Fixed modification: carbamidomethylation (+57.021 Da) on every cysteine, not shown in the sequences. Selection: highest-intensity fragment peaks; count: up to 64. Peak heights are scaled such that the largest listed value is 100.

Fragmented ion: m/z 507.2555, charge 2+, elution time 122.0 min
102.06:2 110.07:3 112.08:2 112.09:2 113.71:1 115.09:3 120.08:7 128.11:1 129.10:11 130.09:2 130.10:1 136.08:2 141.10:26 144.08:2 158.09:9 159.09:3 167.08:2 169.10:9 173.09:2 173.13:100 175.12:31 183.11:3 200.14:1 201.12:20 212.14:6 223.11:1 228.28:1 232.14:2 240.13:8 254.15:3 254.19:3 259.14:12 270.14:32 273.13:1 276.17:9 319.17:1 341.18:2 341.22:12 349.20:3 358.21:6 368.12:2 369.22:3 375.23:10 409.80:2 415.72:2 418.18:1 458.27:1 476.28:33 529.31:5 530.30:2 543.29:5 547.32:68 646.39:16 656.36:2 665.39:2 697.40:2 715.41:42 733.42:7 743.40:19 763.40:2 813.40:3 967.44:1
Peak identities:
y1: 175.12
y2: 276.17
y3: 375.23
y4: 476.28
y5: 547.32
y6: 646.39
b2: 201.12
b3: 368.12
y1-NH3: 158.09
y2-NH3: 259.14
y3-NH3: 358.21
y4-H2O: 458.27
y5-H2O: 529.31
y7-H3PO4: 715.41
b2-H2O: 183.11
b3-H3PO4: 270.14
b4-H3PO4: 369.22
a2: 173.13
int AT: 173.09
immonium R-NH3: 112.09
Likeliest peptide: SLS[Phospho]VATVTR (0.99)
Modified residues: phosphorylation on S3 | Calculated monoisotopic mass: 1012.4954 Da | Precursor mass error: +1.0 ppm | Matched intensity: 70% | Cleavages seen: 7 of 8 | Protein: Phosphatidylinositol 4-phosphate 3-kinase C2 domain-containing subunit alpha (PIK3C2A, O00443) | Residues: 327-335 | Species: Homo sapiens | Measured neutral mass: 1012.496 Da | Order not fixed by the main ion series: S1-L2

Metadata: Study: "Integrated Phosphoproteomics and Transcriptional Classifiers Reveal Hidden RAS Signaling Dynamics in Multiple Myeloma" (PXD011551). Taxonomy: Homo sapiens. Sample details: health: multiple myeloma; strain: MM.1S; extract: phosphopeptide enrichment (Fe3+-IMAC). The enzyme used for digestion was trypsin. Spectra were acquired by HCD fragmentation; the instrument was Q Exactive Plus.